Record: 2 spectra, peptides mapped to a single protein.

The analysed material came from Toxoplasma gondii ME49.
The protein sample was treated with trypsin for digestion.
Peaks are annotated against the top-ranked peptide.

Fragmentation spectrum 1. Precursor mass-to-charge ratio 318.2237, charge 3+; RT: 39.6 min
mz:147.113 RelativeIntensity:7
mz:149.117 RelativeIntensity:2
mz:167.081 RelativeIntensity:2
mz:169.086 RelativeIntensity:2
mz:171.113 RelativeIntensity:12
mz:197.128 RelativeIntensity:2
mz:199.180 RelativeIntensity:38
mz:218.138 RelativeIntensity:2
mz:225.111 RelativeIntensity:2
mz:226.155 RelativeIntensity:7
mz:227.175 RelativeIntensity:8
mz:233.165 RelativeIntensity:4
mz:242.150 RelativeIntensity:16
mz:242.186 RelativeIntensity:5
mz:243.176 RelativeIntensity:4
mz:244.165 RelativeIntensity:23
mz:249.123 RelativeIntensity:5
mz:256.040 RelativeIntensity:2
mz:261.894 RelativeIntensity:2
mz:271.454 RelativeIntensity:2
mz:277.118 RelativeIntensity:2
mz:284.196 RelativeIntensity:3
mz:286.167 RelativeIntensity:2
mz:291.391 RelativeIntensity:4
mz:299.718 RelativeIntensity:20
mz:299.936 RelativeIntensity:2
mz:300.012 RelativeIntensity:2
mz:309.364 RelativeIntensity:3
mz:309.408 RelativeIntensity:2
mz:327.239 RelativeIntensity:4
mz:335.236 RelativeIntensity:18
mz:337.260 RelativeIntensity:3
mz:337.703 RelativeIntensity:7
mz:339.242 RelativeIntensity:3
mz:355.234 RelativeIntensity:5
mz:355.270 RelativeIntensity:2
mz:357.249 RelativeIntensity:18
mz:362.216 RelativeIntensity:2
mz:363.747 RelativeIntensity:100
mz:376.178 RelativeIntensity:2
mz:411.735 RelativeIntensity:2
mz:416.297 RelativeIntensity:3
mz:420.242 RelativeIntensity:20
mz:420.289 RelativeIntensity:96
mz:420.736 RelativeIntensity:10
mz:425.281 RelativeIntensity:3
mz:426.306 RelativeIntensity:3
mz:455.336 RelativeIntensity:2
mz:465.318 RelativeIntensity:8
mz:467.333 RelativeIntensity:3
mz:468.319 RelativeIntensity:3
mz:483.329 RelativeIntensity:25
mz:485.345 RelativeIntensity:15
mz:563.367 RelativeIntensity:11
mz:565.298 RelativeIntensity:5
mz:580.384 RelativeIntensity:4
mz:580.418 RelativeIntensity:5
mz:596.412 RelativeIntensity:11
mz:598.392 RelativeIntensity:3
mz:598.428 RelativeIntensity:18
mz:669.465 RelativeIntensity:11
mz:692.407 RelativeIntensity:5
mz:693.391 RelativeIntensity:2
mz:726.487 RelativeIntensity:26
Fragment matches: {"363.747": "y7(2+)", "420.289": "y8(2+)", "199.180": "a2", "726.487": "y7", "244.165": "y2", "299.718": "y5(2+)", "357.249": "y3", "598.428": "y5", "335.236": "y6(2+)", "242.150": "LGA internal", "485.345": "y4", "171.113": "LG internal", "669.465": "y6", "596.412": "b6", "227.175": "b2", "147.113": "y1", "226.155": "y2-H2O", "242.186": "LK internal", "355.234": "b4", "327.239": "a4", "243.176": "y4(2+)", "467.333": "y4-H2O", "468.319": "b5", "426.306": "ALKL internal", "284.196": "b3", "355.270": "LKL internal"}
Peptide matches:
1. LLGALKLPK (prob. 99%)

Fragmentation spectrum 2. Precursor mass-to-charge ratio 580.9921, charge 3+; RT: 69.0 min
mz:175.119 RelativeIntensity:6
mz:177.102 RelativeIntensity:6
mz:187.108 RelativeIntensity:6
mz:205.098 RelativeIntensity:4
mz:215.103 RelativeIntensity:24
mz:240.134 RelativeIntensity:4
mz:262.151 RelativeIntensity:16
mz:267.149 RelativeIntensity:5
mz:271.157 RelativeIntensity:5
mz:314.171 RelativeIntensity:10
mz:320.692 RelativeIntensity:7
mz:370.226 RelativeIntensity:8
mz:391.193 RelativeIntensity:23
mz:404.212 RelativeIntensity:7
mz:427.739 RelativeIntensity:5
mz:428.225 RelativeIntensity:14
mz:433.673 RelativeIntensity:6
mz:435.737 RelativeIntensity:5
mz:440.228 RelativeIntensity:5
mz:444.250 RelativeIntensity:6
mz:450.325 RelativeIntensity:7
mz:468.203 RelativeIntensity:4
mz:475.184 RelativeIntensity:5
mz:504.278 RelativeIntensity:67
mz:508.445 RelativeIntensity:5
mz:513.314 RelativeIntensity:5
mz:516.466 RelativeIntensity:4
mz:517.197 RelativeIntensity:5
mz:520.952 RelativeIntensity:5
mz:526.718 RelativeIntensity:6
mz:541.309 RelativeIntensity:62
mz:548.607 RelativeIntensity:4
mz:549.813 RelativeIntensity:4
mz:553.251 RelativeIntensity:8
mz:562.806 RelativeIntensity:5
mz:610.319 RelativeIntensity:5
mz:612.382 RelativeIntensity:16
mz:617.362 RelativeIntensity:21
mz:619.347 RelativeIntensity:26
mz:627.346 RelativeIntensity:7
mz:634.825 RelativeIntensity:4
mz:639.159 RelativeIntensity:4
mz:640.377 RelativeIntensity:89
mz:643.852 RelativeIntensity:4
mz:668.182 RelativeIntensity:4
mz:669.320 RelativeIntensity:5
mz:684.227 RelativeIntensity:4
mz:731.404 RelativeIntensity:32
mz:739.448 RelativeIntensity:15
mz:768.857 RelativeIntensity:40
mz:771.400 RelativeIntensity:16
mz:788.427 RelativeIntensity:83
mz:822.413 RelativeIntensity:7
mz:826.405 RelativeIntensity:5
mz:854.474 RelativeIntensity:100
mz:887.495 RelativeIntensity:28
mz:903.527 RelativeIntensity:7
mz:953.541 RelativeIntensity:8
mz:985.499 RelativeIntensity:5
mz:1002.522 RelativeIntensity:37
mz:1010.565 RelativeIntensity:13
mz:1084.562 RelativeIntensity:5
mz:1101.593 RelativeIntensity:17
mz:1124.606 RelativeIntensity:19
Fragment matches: {"854.474": "b8", "640.377": "b6", "788.427": "y7", "504.278": "y4", "541.309": "b5", "1002.522": "y9", "731.404": "y6", "887.495": "y8", "619.347": "b12(2+)", "215.103": "DV internal", "391.193": "y3", "617.362": "y5", "1124.606": "b11", "1101.593": "y10", "262.151": "y2", "771.400": "y7-NH3", "612.382": "a6", "739.448": "b7", "428.225": "b4", "1010.565": "b10", "314.171": "VVD internal", "953.541": "b9", "370.226": "b7(2+)", "320.692": "b6(2+)", "175.119": "y1", "187.108": "DV-CO internal", "444.250": "y8(2+)", "985.499": "y9-NH3", "562.806": "b11(2+)", "271.157": "b5(2+)", "1084.562": "y10-NH3", "513.314": "a5", "427.739": "b8(2+)", "435.737": "y8-NH3(2+)"}
Peptide matches:
1. RGDVLVVDVGNLLESR (prob. 99%)

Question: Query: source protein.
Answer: Transmembrane protein (TGME49_293320, S8GVI5).